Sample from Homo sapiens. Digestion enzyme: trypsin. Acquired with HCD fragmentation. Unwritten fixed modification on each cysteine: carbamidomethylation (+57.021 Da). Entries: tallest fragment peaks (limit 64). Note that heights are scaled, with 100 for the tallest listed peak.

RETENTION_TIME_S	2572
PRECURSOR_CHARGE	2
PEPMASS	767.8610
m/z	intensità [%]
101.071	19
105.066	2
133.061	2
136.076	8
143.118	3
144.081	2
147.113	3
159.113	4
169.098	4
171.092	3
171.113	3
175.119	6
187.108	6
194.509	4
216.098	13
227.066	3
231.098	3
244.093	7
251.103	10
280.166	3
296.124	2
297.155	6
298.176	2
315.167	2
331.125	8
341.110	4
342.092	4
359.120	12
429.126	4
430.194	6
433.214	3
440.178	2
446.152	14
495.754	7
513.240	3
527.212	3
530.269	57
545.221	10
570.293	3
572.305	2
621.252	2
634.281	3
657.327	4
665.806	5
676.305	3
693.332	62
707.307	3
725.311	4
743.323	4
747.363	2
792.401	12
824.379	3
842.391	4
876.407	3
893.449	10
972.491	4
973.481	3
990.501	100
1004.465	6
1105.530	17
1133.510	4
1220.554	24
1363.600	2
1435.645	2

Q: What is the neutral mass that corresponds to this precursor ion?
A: First m/z − 1.00728, then × 2: 1533.707 Da.

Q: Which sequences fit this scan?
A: {"VSQDDPTVYPNGSR": "99%"}

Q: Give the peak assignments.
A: 175.119 is y1; 433.214 is y4; 530.269 is y5; 693.332 is y6; 792.401 is y7; 893.449 is y8; 990.501 is y9; 495.754 is y9(2+); 1105.530 is y10; 1220.554 is y11; 1435.645 is y13; 187.108 is b2; 315.167 is b3; 430.194 is b4; 545.221 is b5; 743.323 is b7; 842.391 is b8; 513.240 is y5-17; 676.305 is y6-17; 972.491 is y9-18; 973.481 is y9-17; 665.806 is y12-18(2+); 169.098 is b2-18; 297.155 is b3-18; 527.212 is b5-18; 725.311 is b7-18; 824.379 is b8-18; 159.113 is a2; 216.098 is int SQ; 244.093 is int QD; 280.166 is int PTV-18; 298.176 is int PTV; 331.125 is int SQD; 359.120 is int QDD; 446.152 is int SQDD; 101.071 is Imm-Q; 136.076 is Imm-Y

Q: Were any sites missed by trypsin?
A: No site was missed.

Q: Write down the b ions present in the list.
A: b2, b3, b4, b5, b7 and b8.

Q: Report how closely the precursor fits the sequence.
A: A theoretical m/z of 767.8603 puts the error at +1.0 ppm.

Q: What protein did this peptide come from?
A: 4-galactosyl-N-acetylglucosaminide 3-alpha-L-fucosyltransferase FUT6 (FUT6, P51993), residues 36 to 49.